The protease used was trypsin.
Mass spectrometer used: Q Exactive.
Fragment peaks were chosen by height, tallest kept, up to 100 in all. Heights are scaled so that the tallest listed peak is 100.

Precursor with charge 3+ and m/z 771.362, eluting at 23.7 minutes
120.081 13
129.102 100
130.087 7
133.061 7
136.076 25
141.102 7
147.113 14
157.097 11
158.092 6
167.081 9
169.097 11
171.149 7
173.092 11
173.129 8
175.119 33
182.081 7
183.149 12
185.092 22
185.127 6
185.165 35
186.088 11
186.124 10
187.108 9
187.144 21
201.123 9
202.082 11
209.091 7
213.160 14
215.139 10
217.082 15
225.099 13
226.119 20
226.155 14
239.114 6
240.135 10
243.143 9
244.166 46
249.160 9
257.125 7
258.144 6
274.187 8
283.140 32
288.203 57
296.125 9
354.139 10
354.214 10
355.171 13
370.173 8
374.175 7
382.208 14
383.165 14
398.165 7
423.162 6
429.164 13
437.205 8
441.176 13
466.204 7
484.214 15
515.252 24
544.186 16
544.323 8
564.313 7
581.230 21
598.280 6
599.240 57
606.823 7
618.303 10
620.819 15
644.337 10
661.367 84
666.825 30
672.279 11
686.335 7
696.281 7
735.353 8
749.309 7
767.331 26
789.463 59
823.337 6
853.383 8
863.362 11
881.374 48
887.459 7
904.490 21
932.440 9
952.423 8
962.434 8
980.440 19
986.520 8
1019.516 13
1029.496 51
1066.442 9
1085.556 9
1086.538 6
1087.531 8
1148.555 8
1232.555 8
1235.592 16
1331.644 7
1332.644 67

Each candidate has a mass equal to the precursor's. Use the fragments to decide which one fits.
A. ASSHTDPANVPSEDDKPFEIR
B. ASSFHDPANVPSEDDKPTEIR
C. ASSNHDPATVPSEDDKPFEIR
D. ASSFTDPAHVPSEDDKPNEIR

Candidate A, ASSHTDPANVPSEDDKPFEIR.

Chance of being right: 0.99
Peaks accounted for: 175.119 [y1], 288.203 [y2], 564.313 [y4], 661.367 [y5], 789.463 [y6], 904.490 [y7], 1019.516 [y8], 1148.555 [y9], 1235.592 [y10], 618.303 [y10 2+], 1332.644 [y11], 666.825 [y11 2+], 383.165 [b4], 484.214 [b5], 599.240 [b6], 767.331 [b8], 881.374 [b9], 980.440 [b10], 158.092 [y1-NH3], 644.337 [y5-NH3], 887.459 [y7-NH3], 466.204 [b5-H2O], 581.230 [b6-H2O], 863.362 [b9-H2O], 962.434 [b10-H2O], 355.171 [a4], 853.383 [a9], 141.102 [PA-CO internal], 157.097 [PS-CO internal], 167.081 [PS-H2O internal], 169.097 [PA internal], 185.092 [PS internal], 186.088 [AN internal], 217.082 [TD internal], 225.099 [SH internal], 226.155 [KP internal], 239.114 [HT internal], 283.140 [PAN internal], 354.139 [HTD internal], 382.208 [PANV internal], 398.165 [DPAN internal], 429.164 [PSED internal], 544.186 [PSEDD internal], 672.279 [PSEDDK internal], 120.081 [imm F]